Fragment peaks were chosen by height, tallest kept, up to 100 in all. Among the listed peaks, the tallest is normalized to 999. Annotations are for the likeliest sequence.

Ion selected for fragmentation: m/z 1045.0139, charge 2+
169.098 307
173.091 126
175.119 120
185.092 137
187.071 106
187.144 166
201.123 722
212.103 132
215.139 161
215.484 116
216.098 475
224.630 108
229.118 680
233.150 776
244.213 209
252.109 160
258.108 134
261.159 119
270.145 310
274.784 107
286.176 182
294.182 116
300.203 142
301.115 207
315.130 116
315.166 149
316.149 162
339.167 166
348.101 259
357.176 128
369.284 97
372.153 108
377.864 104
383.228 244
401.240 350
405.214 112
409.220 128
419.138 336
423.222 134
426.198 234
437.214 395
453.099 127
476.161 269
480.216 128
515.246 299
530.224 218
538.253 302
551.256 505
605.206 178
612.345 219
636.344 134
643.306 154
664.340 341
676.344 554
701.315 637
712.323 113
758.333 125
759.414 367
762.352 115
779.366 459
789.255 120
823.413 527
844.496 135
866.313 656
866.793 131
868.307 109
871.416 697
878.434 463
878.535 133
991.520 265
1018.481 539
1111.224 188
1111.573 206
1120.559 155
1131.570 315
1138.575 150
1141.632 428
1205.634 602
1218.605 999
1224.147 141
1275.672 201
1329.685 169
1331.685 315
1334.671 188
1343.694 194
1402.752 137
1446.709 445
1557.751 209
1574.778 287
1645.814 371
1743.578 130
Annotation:
* 294.182 = y2
* 423.222 = y3
* 538.253 = y4
* 701.315 = y5
* 1018.481 = y8
* 1131.570 = y9
* 1331.685 = y11
* 1446.709 = y12
* 1574.778 = y13
* 1645.814 = y14
* 823.413 = y14²⁺
* 229.118 = b2
* 316.149 = b3
* 515.246 = b5
* 643.306 = b6
* 758.333 = b7
* 871.416 = b8
* 1218.605 = b11
* 405.214 = y3-H2O
* 1557.751 = y13-NH3
* 779.366 = y13-NH3²⁺
* 878.434 = y15-H2O²⁺
* 426.198 = b4-H2O
* 201.123 = a2
* 315.130 = internal-AQD
* 357.176 = internal-QDI
Proposed peptide: DLSQAQDISLFGIYDEFK (99%)
Formula: C95H141N21O32 | Calculated mass: 2088.0052 Da | Precursor mass error: +3.9 ppm | Matched intensity: 40% | Cleavages seen: 14 of 17 | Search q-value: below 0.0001 | Residues the ladder does not order: D1-L2, G12-I13, F17-K18

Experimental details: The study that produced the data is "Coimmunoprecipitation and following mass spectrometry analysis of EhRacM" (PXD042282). Biological source: Entamoeba histolytica HM-1:IMSS. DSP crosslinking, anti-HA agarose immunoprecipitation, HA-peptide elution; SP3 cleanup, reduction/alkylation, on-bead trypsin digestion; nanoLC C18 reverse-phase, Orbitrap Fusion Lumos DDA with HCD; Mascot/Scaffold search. Sample details: strain: HM-1:IMSS; material: trophozoites; genotype: HA-EhRacM overexpression; treatment: DSP crosslinking; medium: BIS medium; extract: anti-HA co-immunoprecipitation eluate. Proteins were proteolysed with trypsin. The data come from Orbitrap Fusion Lumos.